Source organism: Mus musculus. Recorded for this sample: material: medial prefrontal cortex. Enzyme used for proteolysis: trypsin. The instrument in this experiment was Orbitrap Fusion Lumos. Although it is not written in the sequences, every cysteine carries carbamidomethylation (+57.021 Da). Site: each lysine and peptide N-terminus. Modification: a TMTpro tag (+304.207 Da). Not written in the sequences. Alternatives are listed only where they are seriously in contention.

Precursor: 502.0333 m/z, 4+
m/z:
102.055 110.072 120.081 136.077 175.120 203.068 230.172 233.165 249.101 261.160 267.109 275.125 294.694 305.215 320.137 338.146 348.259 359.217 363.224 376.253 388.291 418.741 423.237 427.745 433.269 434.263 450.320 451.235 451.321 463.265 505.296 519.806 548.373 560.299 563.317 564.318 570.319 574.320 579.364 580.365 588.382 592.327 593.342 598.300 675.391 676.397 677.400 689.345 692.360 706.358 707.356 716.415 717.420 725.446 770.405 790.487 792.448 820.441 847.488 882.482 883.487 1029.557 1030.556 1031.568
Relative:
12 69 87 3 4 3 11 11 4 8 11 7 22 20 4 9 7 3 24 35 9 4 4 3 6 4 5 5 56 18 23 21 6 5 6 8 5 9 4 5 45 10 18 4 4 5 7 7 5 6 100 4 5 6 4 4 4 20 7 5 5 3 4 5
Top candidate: AESDLFLAEHHK - confident
Formula: C78[13C]14H143N19[15N]4O26
Theoretical neutral mass: 2004.0926 Da
Mass error: +5.7 ppm
Share of listed intensity explained: 81%
Backbone bonds with an ion: 11 of 11
Source protein: Lipopolysaccharide-responsive and beige-like anchor protein (Lrba, Q9ESE1)
Order taken from the database: none
Ion assignments:
| m/z | ion |
|---|---|
| 451.321 | y1 |
| 588.382 | y2 |
| 294.694 | y2++ |
| 725.446 | y3 |
| 363.224 | y3++ |
| 427.745 | y4++ |
| 463.265 | y5++ |
| 519.806 | y6++ |
| 593.342 | y7++ |
| 376.253 | b1 |
| 505.296 | b2 |
| 592.327 | b3 |
| 707.356 | b4 |
| 820.441 | b5 |
| 418.741 | y4-H2O++ |
| 574.320 | b3-H2O |
| 689.345 | b4-H2O |
| 348.259 | a1 |
| 792.448 | a5 |
| 203.068 | SD internal |
| 233.165 | LF-CO internal |
| 249.101 | EH-H2O internal |
| 261.160 | LF internal |
| 267.109 | EH internal |
| 275.125 | HH internal |
| 320.137 | AEH-H2O internal |
| 338.146 | AEH internal |
| 451.235 | LAEH internal |
| 102.055 | imm(E) |
| 110.072 | imm(H) |
| 120.081 | imm(F) |
| 305.215 | intact tag |